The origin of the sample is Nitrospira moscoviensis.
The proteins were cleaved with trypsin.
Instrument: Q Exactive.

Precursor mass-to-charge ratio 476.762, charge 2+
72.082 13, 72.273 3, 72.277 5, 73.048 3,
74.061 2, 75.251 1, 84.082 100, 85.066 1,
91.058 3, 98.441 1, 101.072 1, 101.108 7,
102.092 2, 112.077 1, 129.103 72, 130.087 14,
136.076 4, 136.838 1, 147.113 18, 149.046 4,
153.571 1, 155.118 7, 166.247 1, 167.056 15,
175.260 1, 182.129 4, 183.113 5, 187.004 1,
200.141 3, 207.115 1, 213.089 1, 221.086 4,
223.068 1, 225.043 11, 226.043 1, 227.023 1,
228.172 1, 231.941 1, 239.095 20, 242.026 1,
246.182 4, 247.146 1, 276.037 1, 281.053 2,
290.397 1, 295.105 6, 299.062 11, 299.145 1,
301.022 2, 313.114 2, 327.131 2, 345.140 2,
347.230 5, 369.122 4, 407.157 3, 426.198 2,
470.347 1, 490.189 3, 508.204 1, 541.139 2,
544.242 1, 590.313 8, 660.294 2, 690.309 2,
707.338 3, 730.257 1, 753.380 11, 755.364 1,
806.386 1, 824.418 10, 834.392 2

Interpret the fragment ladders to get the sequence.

Taking the precursor at m/z 476.762 with its charge of 2+, we get a neutral mass of 951.509 Da.

y ladder, starting at 19.018 for water plus a proton, read from the C-terminus:
y1 147.113: +128.095 = K
y2 246.182: +99.069 = V
y3 347.230: +101.048 = T
y 590.313: +243.083 = a gap that fits D + Q, or E + N, or G + W (order open)
y 753.380: +163.067 = Y
y 824.418: +71.038 = A
What remains between the final y ion and the whole peptide (MH+)? 128.10 = K

The b series is read from the N-terminus and starts from a proton (1.007):
b2 200.141: +199.134 = a gap that fits A + K (order open)
b 707.338: +507.197 = an unresolved gap
Subtract the last b ion from the whole peptide (MH+, less water): 227.17 = a gap that fits K + V (order open)

So far the sequence reads KAY[243.083]TVK, with masses in place of the unread parts.

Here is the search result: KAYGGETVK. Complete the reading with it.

The gap of 243.083 is GGE, calculated 243.086.
Calculated mass 951.503 Da; observed 951.509 Da.

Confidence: confident
Ion assignments: 72.082 [immonium V], 74.061 [immonium T], 84.082 [immonium K-17], 101.108 [a1], 129.103 [y1-18], 130.087 [y1-17], 136.076 [immonium Y], 147.113 [y1], 182.129 [b2-18], 183.113 [b2-17], 200.141 [b2], 228.172 [y2-18], 246.182 [y2], 345.140 [int. GGET], 347.230 [y3], 407.157 [int. YGGE], 590.313 [y6], 690.309 [b7-17], 707.338 [b7], 753.380 [y7], 824.418 [y8]